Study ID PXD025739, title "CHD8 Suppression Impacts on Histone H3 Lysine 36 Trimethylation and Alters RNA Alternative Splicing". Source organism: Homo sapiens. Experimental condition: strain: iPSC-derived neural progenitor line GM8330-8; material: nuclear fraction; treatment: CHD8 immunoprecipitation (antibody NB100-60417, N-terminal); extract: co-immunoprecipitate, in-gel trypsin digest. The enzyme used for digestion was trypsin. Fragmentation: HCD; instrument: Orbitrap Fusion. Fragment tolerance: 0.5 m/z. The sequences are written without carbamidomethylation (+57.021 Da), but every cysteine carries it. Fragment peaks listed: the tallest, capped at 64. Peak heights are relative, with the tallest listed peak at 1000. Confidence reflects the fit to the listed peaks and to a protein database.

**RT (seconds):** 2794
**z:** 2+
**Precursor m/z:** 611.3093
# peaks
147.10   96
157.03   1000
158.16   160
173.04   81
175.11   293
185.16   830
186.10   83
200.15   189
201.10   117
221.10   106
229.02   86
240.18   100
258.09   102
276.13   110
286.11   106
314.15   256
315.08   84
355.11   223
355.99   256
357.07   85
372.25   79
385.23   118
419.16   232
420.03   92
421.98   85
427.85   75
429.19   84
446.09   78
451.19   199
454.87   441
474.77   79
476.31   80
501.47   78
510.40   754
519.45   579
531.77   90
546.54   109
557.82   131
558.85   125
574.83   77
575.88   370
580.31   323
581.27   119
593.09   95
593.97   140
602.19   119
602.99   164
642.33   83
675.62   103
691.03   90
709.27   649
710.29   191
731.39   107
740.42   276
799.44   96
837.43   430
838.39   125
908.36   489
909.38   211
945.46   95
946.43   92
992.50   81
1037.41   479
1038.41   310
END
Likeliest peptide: ALEAKEEFER, high
Modified residues: none
Monoisotopic mass: 1220.6037 Da
Error: +0.3 ppm
Share of listed intensity explained: 68%
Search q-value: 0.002
Protein: Myosin-10 (MYH10, P35580)
Neutral mass: 1220.604 Da
Stretches of unproven order: F8-E9
Fragment assignments: 157.03 [a2+], 185.16 [b2+], 510.40 [y8-H2O++], 709.27 [y5+], 519.45 [y8++], 908.36 [y7+], 1037.41 [y8+], 454.87 [y7++], 837.43 [y6+], 575.88 [y9++], 580.31 [y4+], 1038.41 [y8+ iso1], 175.11 [y1+], 314.15 [b3+], 419.16 [y6++], 355.11 [y5++], 909.38 [y7+ iso1], 451.19 [y3+], 710.29 [y5+ iso1], 838.39 [y6+ iso1], 602.19 [precursor-H2O++], 581.27 [y4+ iso1], 385.23 [b4+], 286.11 [a3+ or y2-H2O+], 642.33 [b6+]